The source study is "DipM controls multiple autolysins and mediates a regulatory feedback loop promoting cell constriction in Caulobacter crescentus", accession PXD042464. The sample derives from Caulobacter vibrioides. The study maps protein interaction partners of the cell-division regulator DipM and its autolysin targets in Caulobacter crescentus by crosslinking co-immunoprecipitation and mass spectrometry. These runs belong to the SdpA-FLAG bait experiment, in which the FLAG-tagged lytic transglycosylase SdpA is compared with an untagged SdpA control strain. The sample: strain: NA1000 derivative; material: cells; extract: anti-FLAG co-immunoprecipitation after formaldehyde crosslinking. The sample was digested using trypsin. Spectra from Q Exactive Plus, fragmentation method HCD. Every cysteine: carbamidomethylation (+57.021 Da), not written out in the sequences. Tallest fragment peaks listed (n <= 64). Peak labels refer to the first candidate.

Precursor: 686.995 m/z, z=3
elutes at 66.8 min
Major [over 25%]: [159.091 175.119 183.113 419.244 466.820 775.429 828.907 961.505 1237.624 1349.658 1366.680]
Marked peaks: y1+ +R (175.119), y3+ +LM (419.244), y6+ +GWL (775.429), y7+ +W (961.505), y9+ +FE (1237.624), y13++ (828.907), Imm-W (159.091)
Ranked matches:
* ICEPGHQFEWGWLLMR (confidence 0.90)
PTMs: only the fixed ones
Molecular formula: C95H135N25O23S2
Calculated monoisotopic mass: 2057.9604 Da
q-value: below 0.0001
Order taken from the database: I1-E3, P4-Q7, F8-E9, G11-L13, L14-M15